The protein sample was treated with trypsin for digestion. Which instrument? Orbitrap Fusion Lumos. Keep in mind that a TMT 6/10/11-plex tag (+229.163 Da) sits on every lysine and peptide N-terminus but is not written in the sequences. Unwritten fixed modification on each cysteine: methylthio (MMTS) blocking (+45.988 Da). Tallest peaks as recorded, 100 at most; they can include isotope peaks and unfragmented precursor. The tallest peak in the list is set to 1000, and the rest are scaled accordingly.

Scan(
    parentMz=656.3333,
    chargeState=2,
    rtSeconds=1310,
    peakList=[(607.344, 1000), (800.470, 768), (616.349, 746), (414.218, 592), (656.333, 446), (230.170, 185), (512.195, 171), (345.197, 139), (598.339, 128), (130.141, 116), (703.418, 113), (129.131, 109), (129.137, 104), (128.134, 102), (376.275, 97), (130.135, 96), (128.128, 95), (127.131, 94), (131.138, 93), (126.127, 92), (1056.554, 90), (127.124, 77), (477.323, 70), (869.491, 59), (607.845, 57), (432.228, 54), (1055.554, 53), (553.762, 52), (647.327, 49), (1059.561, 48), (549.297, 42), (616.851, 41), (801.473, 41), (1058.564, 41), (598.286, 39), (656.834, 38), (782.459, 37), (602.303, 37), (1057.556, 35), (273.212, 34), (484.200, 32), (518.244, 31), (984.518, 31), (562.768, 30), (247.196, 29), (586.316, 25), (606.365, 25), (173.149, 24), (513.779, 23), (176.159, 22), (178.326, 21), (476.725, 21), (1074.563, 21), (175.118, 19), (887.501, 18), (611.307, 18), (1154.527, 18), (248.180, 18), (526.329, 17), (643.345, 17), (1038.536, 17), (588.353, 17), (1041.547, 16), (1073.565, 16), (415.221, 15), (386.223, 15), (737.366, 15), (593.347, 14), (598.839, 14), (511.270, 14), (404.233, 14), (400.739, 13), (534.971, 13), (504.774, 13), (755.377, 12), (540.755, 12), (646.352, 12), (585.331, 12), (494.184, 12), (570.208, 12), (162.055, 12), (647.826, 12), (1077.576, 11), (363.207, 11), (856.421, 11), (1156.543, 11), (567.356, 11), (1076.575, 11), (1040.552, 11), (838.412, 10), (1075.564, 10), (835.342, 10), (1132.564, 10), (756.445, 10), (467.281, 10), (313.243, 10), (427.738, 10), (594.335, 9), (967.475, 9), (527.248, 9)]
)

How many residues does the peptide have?
7 residues.

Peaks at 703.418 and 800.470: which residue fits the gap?
Here the gap is 97.052, a match for proline (P) with its residue mass of 97.053.

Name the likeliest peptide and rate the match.
DS[Phospho]PPETK
How sure: confident
Could also be: -

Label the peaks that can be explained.
ion	m/z
parent-H3PO4++	607.344
y5	800.470
b2-H3PO4	414.218
parent++	656.333
intact tag	230.170
b2	512.195
b1	345.197
tag reporter	130.141
y4	703.418
tag reporter	129.131
tag reporter	129.137
tag reporter	128.134
y1	376.275
tag reporter	130.135
tag reporter	128.128
tag reporter	127.131
tag reporter	131.138
tag reporter	126.127
tag reporter	127.124
y2	477.323
y6-H3PO4	869.491
parent-H3PO4++ 13C	607.845
parent-H2O++	647.327
y5 13C	801.473
parent++ 13C	656.834
y5-H2O	782.459
a2	484.200
y3	606.365
y3-H2O	588.353
b2-H3PO4 13C	415.221
b5-H3PO4	737.366
b3-H3PO4	511.270
y5++	400.739
b2-H2O	494.184
parent-H2O++ 13C	647.826
b6-H3PO4	838.412
b5	835.342
y6	967.475

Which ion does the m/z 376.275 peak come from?
The peak at m/z 376.275 belongs to y1, i.e. the last residue (K), charge 1+.

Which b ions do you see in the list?
b1, b2 and b5.